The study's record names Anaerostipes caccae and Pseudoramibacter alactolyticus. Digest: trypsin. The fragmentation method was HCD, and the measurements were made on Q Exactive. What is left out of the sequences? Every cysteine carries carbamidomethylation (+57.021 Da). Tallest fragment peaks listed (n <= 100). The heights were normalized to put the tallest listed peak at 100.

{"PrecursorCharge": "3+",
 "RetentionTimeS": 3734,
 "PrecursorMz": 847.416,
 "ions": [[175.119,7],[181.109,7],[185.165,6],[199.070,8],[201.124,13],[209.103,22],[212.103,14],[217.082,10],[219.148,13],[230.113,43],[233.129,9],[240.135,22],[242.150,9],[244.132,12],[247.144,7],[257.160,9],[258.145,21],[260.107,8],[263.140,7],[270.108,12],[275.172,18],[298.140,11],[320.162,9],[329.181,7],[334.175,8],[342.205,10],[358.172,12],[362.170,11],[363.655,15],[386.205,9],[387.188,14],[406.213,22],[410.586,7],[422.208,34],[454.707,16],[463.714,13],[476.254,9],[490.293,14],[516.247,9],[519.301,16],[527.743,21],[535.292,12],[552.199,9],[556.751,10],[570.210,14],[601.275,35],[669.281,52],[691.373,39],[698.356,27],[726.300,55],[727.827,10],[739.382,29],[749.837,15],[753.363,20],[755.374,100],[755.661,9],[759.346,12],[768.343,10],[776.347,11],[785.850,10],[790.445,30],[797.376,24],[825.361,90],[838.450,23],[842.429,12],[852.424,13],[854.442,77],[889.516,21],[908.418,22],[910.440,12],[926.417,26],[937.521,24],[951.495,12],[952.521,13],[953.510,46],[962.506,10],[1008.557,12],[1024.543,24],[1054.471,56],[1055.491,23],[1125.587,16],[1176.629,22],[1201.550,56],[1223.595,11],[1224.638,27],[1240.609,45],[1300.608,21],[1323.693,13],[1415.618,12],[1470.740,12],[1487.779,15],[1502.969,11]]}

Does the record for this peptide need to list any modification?
Yes, it has oxidation on M21.

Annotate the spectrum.
275.17: y2 +QK, 422.21: y3 +M[+15.9949], 535.29: y4 +L, 698.36: y5 +Y, 755.37: y6 +G, 854.44: y7 +V, 953.51: y8 +V, 1024.54: y9 +A, 1125.59: y10 +T, 1240.61: y11 +D, 209.10: b2 +AH, 570.21: b5 +CSN, 669.28: b6 +V, 726.30: b7 +G, 363.66: b7++, 825.36: b8 +V, 926.42: b9 +T, 463.71: b9++, 1054.47: b10 +Q, 527.74: b10++, 1201.55: b11 +F, 601.28: b11++, 1300.61: b12 +V, 1415.62: b13 +D, 257.16: y2-H2O, 258.15: y2-NH3, 790.45: y7-CH4SO, 889.52: y8-CH4SO, 1176.63: y11-CH4SO, 1223.60: y11-NH3, 552.20: b5-H2O, 908.42: b9-H2O, 454.71: b9-H2O++, 749.84: b14-H2O++, 785.85: b15-NH3++, 181.11: a2, 797.38: a8, 199.07: int DT-H2O, 201.12: int VT, 212.10: int TQ-H2O, 217.08: int DT, 219.15: int FV-CO, 230.11: int TQ, 247.14: int FV, 320.16: int VGY, 329.18: int VTQ, 334.18: int GYL, 358.17: int SNVG, 362.17: int FVD, 386.21: int GVTQ, 387.19: int VDTA, 476.25: int VTQF

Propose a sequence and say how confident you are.
1) AHCSNVGVTQFVDTAVVGYLM[+15.9949]QK (very strong, 99%)

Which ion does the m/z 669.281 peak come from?
m/z 669.281 is due to b6, that is, the first 6 residues (AHCSNV), charge 1+.

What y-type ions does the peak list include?
y2, y3, y4, y5, y6, y7, y8, y9, y10 and y11.